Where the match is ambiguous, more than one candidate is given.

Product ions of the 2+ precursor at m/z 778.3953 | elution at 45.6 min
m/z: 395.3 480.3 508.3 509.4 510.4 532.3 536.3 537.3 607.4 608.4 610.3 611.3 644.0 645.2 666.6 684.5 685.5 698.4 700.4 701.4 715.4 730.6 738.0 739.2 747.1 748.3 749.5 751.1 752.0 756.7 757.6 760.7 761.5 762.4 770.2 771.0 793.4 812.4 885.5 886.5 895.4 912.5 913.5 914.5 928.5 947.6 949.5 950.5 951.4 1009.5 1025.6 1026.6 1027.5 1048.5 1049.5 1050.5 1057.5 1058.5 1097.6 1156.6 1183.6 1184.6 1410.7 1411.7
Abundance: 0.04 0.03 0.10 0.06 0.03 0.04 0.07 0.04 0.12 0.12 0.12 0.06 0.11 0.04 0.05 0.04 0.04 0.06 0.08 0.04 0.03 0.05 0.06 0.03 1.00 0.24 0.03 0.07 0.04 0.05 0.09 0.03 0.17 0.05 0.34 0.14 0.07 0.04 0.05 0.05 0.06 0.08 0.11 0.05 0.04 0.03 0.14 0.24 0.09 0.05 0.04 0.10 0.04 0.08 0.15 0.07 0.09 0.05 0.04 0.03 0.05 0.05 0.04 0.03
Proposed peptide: WDASAITLQM[Oxidation]LYK, 40%; or DEERLREEARPR, 5%
Different peptides fit this precursor.
Observed mass: 1554.776 Da
Fragment ions for the first candidate: 912.5 = y7; 793.4 = y6-H2O; 698.4 = y5; 895.4 = y7-NH3; 1183.6 = y10; 1184.6 = y10 M+1; 1025.6 = y8

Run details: Which instrument and fragmentation? Orbitrap Fusion ETD and CID. MS2 resolution: low (0.5 m/z tolerance). The sample consists of synthetic peptides.